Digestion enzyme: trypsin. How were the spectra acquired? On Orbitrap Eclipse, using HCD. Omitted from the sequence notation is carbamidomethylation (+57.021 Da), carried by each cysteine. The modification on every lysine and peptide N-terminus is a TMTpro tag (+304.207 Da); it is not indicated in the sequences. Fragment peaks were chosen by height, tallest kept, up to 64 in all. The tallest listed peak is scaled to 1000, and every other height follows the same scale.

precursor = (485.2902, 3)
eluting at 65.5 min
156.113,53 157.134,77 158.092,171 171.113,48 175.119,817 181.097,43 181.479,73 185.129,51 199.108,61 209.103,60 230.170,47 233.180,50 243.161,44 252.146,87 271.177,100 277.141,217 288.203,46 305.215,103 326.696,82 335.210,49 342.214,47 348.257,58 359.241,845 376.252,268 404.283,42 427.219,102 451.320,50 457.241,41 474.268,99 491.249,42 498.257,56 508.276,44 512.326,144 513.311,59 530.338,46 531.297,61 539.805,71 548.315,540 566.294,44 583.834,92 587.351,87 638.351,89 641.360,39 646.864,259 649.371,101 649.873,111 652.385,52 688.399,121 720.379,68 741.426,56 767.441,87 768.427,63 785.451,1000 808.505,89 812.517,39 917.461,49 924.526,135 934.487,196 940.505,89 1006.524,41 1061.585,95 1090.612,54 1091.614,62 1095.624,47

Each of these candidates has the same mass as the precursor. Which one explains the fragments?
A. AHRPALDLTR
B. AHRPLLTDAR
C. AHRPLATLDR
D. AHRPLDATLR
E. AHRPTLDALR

AHRPTLDALR, candidate E.

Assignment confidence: 0.99
Peaks accounted for: 785.451 y7, 359.241 y3, 175.119 y1, 548.315 b7++, 376.252 b1, 158.092 y1-NH3, 924.526 y8-NH3, 688.399 y6, 305.215 cleaved tag, 427.219 int(PTLD), 271.177 y2-NH3, 474.268 y4, 1061.585 y9-NH3, 583.834 b8++, 767.441 y7-H2O, 587.351 y5, 326.696 b3-NH3++, 157.134 int(AL-CO), 539.805 y9++, 768.427 y7-NH3, 199.108 int(PT), 531.297 y9-NH3++, 513.311 b2, 348.257 a1, 498.257 int(PTLDA), 652.385 b3-NH3, 185.129 int(AL), 335.210 b3++, 171.113 int(PT-CO), 342.214 y3-NH3, 1095.624 b7, 288.203 y2, 181.097 int(PT-H2O), 457.241 y4-NH3